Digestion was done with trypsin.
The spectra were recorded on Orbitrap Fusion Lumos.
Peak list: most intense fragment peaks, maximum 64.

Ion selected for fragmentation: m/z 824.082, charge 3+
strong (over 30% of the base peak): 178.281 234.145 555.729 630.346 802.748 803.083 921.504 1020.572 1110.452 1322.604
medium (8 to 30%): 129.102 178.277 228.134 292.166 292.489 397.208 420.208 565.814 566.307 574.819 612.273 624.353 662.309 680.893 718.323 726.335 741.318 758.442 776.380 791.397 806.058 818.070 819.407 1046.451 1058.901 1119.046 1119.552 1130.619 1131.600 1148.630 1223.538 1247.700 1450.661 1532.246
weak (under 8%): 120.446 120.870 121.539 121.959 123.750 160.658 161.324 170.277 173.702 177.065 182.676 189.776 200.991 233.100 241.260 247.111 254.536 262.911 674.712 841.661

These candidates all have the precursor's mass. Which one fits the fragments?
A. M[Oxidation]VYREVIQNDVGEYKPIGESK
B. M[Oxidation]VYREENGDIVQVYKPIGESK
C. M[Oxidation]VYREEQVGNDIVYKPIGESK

Chosen: B (M[Oxidation]VYREENGDIVQVYKPIGESK).

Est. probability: 99%
Peaks accounted for:
| m/z | ion |
|---|---|
| 129.102 | y1-H2O |
| 228.134 | VQ internal |
| 234.145 | y2 |
| 247.111 | b2 |
| 292.166 | YK internal |
| 397.208 | PIGE internal |
| 420.208 | y4 |
| 555.729 | b9++ |
| 565.814 | y10-H2O++ |
| 566.307 | y10-NH3++ |
| 574.819 | y10++ |
| 612.273 | b10++ |
| 624.353 | y11++ |
| 630.346 | y6 |
| 680.893 | y12++ |
| 758.442 | y7 |
| 802.748 | parent-CH4SO+++ |
| 803.083 | parent-CH4SO+++ isotope |
| 818.070 | parent-H2O+++ |
| 921.504 | y8 |
| 1020.572 | y9 |
| 1046.451 | b9-CH4SO |
| 1110.452 | b9 |
| 1119.046 | b19++ |
| 1119.552 | b19++ isotope |
| 1130.619 | y10-H2O |
| 1131.600 | y10-NH3 |
| 1148.630 | y10 |
| 1223.538 | b10 |
| 1247.700 | y11 |
| 1322.604 | b11 |
| 1450.661 | b12 |